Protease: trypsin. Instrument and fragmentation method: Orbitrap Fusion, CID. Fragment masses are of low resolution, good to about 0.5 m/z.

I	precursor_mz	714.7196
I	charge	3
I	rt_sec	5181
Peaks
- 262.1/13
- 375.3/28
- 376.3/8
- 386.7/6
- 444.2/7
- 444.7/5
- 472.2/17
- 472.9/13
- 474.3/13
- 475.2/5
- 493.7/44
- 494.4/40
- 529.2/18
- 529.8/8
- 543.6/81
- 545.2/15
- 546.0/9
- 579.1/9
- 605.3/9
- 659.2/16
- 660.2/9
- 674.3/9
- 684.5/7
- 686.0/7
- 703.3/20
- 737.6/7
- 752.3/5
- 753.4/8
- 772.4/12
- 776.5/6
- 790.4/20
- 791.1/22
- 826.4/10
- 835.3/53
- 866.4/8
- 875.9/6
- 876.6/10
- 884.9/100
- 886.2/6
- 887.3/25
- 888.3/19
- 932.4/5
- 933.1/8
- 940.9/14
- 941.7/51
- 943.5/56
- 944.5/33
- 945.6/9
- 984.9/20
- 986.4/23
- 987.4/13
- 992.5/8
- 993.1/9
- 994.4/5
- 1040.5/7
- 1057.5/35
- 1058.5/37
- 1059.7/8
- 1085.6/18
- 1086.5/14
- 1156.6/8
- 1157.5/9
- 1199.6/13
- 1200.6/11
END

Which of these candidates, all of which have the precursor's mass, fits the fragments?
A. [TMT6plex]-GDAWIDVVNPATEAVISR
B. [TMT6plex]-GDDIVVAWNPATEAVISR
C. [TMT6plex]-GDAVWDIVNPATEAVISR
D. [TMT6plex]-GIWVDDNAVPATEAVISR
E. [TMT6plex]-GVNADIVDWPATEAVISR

Pick A, [TMT6plex]-GDAWIDVVNPATEAVISR.

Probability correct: 0.99
Fragment annotation:
- y(2), 262.1
- y(3), 375.3
- y(4), 474.3
- y(5), 545.2
- y(6), 674.3
- y(9), 943.5
- y(9) 2+, 472.2
- y(10), 1057.5
- y(10) 2+, 529.2
- y(11), 1156.6
- y(11) 2+, 579.1
- y(13) 2+, 686.0
- b(4), 659.2
- b(5), 772.4
- b(5) 2+, 386.7
- b(6), 887.3
- b(6) 2+, 444.2
- b(7), 986.4
- b(7) 2+, 493.7
- b(8), 1085.6
- b(9), 1199.6
- b(11) 2+, 684.5
- b(15) 2+, 884.9
- b(16) 2+, 940.9
- y(10)-NH3, 1040.5
- b(13)-H2O 2+, 790.4
- y(15) 2+ or b(14) 2+, 835.3
- y(3) 13C, 376.3
- y(4) 13C, 475.2
- y(9) 13C, 944.5
- b(7) 13C, 987.4
- b(8) 13C, 1086.5
- b(9) 13C, 1200.6